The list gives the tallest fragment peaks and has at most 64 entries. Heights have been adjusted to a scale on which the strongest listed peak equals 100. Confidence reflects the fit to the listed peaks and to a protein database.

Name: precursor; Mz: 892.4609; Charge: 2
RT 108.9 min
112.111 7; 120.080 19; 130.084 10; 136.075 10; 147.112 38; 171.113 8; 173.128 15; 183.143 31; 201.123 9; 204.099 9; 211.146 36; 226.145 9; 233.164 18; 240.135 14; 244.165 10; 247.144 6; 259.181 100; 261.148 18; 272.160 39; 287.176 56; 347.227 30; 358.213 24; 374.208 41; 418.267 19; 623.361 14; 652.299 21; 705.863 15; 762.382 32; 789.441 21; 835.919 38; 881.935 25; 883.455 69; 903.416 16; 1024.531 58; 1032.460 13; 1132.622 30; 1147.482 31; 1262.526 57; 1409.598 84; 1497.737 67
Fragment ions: 147.112 -> y(1) +K | 347.227 -> y(3) +SL | 418.267 -> y(4) +A | 789.441 -> y(7) +EEL | 1132.622 -> y(10) +SQK | 705.863 -> y(12)(2+) +YD | 1497.737 -> y(13) +S | 287.176 -> b(2) +[Delta:H(2)C(2)]-LF | 374.208 -> b(3) +S | 652.299 -> b(5) +YD | 130.084 -> y(1)-17 | 112.111 -> a(1) | 259.181 -> a(2) | 883.455 -> p-18(2+) | 173.128 -> SL-28 internal | 201.123 -> SL internal | 272.160 -> LAS internal | 120.080 -> immonium F | 136.075 -> immonium Y
Best match: [Delta:H(2)C(2)]-LFSYDSQKEELASLK (fair, 65%)

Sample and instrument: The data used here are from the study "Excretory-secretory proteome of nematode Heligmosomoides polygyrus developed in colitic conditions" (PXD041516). Derived from Heligmosomoides polygyrus bakeri. The study compares the excretory-secretory proteins of Heligmosomoides polygyrus bakeri fourth-stage larvae, males and females, that developed in mice with dextran sulphate sodium-induced colitis or in untreated control mice. Larvae were collected six days after infection, cultured by sex, and their secreted proteins identified by LC-MS/MS. The peptides result from digestion with trypsin. The measurements were made on LTQ Orbitrap Elite.